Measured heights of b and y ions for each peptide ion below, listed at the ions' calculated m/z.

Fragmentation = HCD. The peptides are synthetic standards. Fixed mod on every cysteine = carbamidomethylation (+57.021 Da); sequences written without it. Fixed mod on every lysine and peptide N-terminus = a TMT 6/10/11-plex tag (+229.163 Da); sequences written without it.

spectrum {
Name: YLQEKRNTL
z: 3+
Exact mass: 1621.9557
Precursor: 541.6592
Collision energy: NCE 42
132.102,"8" [y1]
233.150,"13" [y2]
393.234,"100" [b1]
430.779,"44" [y5++]
495.301,"7" [y6++]
503.294,"11" [y4]
506.318,"72" [b2]
559.330,"21" [y7++]
560.842,"41" [b5++]
615.872,"30" [y8++]
634.376,"39" [b3]
638.893,"5" [b6++]
763.419,"34" [b4]
1117.653,"3" [y7]
}

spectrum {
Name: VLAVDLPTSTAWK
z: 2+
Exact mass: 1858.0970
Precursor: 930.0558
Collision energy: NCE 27
329.239,"38" [b1]
376.276,"23" [y1]
442.323,"32" [b2]
513.360,"41" [b3]
562.355,"19" [y2]
612.428,"44" [b4]
633.392,"9" [y3]
727.455,"100" [b5]
734.440,"6" [y4]
821.472,"7" [y5]
840.539,"81" [b6]
922.520,"9" [y6]
1019.572,"96" [y7]
1038.640,"3" [b8]
1125.672,"3" [b9]
1132.656,"66" [y8]
1226.719,"3" [b10]
1247.683,"38" [y9]
1297.756,"9" [b11]
1346.752,"23" [y10]
1417.789,"23" [y11]
1483.836,"7" [b12]
1530.873,"25" [y12]
}

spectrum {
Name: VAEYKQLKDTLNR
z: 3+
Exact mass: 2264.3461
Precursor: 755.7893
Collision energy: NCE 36
175.119,"45" [y1]
289.162,"6" [y2]
329.239,"36" [b1]
400.276,"15" [b2]
402.246,"6" [y3]
503.294,"100" [y4]
529.318,"24" [b3]
589.353,"9" [b6++]
618.321,"9" [y5]
645.895,"3" [b7++]
692.382,"9" [b4]
787.493,"6" [y9++]
824.524,"6" [b8++]
869.025,"15" [y10++]
882.037,"58" [b9++]
932.561,"6" [b10++]
933.546,"9" [y11++]
969.065,"36" [y12++]
975.578,"6" [y6]
1046.125,"33" [b12++]
1088.662,"3" [y7]
1216.721,"3" [y8]
}

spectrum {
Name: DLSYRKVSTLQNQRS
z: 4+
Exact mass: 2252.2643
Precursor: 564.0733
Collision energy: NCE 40
345.197,"100" [b1]
390.210,"12" [y3]
407.917,"6" [b6+++]
432.742,"19" [b5++]
458.281,"50" [b2]
469.950,"12" [b8+++]
503.633,"50" [b9+++]
504.252,"19" [y4]
541.327,"50" [b10+++]
545.313,"75" [b3]
584.014,"25" [b11+++]
622.028,"50" [b12+++]
632.311,"62" [y5]
637.032,"94" [y14+++]
695.404,"31" [y10++]
708.377,"19" [b4]
745.395,"38" [y6]
846.443,"38" [y7]
854.986,"19" [y12++]
933.475,"38" [y8]
1032.543,"12" [y9]
}

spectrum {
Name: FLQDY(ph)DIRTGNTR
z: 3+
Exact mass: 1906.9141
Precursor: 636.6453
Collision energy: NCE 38
175.119,"17" [y1]
276.167,"2" [y2]
352.694,"5" [y6++]
377.239,"11" [b1]
390.210,"1" [y3]
409.236,"100" [y7++]
447.231,"6" [y4]
490.323,"10" [b2]
548.279,"18" [y5]
588.264,"13" [y9++]
618.381,"7" [b3]
645.777,"2" [y10++]
680.829,"3" [b8++]
709.807,"1" [y11++]
733.408,"16" [b4]
766.349,"3" [y12++]
816.885,"3" [b11++]
817.464,"11" [y7]
867.409,"3" [b12++]
976.438,"2" [b5]
1091.465,"18" [b6]
}

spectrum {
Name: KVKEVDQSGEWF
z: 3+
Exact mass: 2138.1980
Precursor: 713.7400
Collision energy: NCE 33
166.086,"34" [y1]
294.218,"3" [b1++]
343.752,"2" [b2++]
352.166,"28" [y2]
522.381,"7" [b3++]
586.902,"15" [b4++]
587.428,"3" [b1]
636.436,"11" [b5++]
686.497,"2" [b2]
693.950,"79" [b6++]
757.979,"16" [b7++]
801.495,"13" [b8++]
830.006,"31" [b9++]
894.527,"100" [b10++]
987.567,"4" [b11++]
}

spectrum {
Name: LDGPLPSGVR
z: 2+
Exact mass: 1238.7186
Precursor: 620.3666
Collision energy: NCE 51
175.119,"59" [y1]
274.187,"4" [y2]
331.209,"7" [y3]
343.254,"22" [b1]
418.241,"4" [y4]
458.281,"70" [b2]
515.294,"100" [y5]
612.355,"19" [b4]
628.378,"2" [y6]
725.430,"17" [y7]
782.452,"35" [y8]
}

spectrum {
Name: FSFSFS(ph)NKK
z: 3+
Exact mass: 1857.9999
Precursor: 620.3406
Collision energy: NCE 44
367.270,"8" [y2++]
376.276,"100" [y1]
377.239,"71" [b1]
424.292,"25" [y3++]
464.271,"47" [b2]
611.339,"24" [b3]
698.371,"26" [b4]
845.440,"7" [b5]
847.577,"7" [y3]
1248.675,"7" [y6]
}

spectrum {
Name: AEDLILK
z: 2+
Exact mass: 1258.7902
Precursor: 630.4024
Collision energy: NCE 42
301.207,"18" [b1]
376.276,"25" [y1]
430.250,"14" [b2]
489.360,"18" [y2]
545.277,"100" [b3]
602.444,"5" [y3]
658.361,"29" [b4]
715.528,"4" [y4]
771.445,"10" [b5]
830.555,"1" [y5]
884.529,"2" [b6]
}

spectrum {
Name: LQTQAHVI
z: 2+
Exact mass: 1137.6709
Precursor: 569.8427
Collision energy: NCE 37
132.102,"1" [y1]
231.170,"5" [y2]
343.254,"5" [b1]
368.229,"6" [y3]
439.266,"1" [y4]
454.761,"53" [b6++]
471.313,"11" [b2]
504.295,"7" [b7++]
572.361,"10" [b3]
700.419,"44" [b4]
771.456,"100" [b5]
908.515,"4" [b6]
}